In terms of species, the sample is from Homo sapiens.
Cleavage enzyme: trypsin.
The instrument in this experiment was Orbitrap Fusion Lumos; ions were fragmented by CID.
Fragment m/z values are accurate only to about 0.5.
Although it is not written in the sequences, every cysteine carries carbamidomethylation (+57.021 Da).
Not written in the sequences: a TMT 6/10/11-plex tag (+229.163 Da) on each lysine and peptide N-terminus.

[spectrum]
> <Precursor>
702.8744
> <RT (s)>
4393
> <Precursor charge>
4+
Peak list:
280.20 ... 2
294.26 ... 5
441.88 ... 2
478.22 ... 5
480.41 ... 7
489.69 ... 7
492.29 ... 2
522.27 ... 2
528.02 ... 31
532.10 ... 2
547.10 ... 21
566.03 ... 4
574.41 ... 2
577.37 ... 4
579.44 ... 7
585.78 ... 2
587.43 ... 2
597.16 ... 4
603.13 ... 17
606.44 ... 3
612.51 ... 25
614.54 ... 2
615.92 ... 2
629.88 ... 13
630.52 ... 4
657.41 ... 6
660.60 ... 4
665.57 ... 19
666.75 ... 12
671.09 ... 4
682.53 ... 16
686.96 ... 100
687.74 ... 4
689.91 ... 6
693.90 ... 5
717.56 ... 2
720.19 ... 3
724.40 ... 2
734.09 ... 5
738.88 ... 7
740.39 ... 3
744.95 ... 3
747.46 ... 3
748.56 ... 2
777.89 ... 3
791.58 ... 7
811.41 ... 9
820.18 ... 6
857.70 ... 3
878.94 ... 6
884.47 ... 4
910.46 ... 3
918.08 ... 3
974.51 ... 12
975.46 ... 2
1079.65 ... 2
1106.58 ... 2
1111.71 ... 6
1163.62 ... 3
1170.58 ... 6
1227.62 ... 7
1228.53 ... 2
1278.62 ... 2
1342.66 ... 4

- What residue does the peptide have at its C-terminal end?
  R = arginine.

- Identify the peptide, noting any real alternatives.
  KPVVTFQAHDGPVYSM(+15.99)VSTDR
ID confidence: 99%
Could also be: none

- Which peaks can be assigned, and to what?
  478.22  y4
528.02  b10+++
547.10  b11+++
566.03  b6++
577.37  y5
585.78  y10++
587.43  b1
612.51  b13+++
629.88  b7++
665.57  b8++
724.40  y6
734.09  b9++
740.39  y13++
791.58  b10++
811.41  y7
820.18  b11++
918.08  b13++
974.51  y8
975.46  y8 iso1
1111.71  y20++
1170.58  y10
1227.62  y11
1228.53  y11 iso1
1342.66  y12